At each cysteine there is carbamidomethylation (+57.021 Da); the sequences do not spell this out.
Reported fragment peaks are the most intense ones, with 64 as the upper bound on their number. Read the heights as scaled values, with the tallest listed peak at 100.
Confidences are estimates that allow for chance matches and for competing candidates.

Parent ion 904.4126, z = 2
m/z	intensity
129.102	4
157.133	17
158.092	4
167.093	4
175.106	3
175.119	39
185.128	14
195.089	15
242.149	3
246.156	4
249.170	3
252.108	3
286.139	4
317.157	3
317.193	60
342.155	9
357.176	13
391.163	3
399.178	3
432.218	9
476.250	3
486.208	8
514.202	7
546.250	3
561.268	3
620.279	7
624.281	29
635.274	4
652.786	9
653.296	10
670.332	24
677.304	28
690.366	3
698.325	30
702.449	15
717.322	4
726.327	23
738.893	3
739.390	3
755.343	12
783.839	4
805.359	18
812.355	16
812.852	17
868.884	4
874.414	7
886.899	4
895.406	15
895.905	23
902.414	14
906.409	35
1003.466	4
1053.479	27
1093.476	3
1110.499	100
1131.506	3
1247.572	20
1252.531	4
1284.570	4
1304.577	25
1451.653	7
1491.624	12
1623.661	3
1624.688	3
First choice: ALGDFGHGFTQGGMDAAR, almost certain
Formula: C77H114N24O25S | Cleavages seen: 16 of 17 | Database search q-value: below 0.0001 | Neutral mass: 1806.811 Da
Assignments: y1 175.12 | y2 246.16 | y3 317.19 | y4 432.22 | y6 620.28 | y7 677.30 | y8 805.36 | y9 906.41 | y10 1053.48 | y11 1110.50 | y12 1247.57 | y12^2+ 624.28 | y13 1304.58 | y13^2+ 652.79 | y14 1451.65 | y14^2+ 726.33 | y15^2+ 783.84 | y16^2+ 812.36 | y17^2+ 868.88 | b2 185.13 | b3 242.15 | b4 357.18 | b6 561.27 | b7 698.33 | b8 755.34 | b9 902.41 | b10 1003.47 | b11 1131.51 | b15 1491.62 | y1-NH3 158.09 | y11-NH3 1093.48 | y14-H2O^2+ 717.32 | a2 157.13 | a7 670.33 | a9 874.41 | p-H2O^2+ 895.41 | p-NH3^2+ 895.91 | internal GH-CO 167.09 | internal GH 195.09 | internal GHG 252.11 | internal LGD 286.14 | internal FGH 342.16 | internal FGHG 399.18 | y16^2+ 13C 812.85

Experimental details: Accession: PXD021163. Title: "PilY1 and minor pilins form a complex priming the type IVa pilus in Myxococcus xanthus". Sample species: Myxococcus xanthus DK 1622. Sample conditions: strain: DK1622 derivative. Digestion protease: trypsin. Mass spectrometer used: Q Exactive.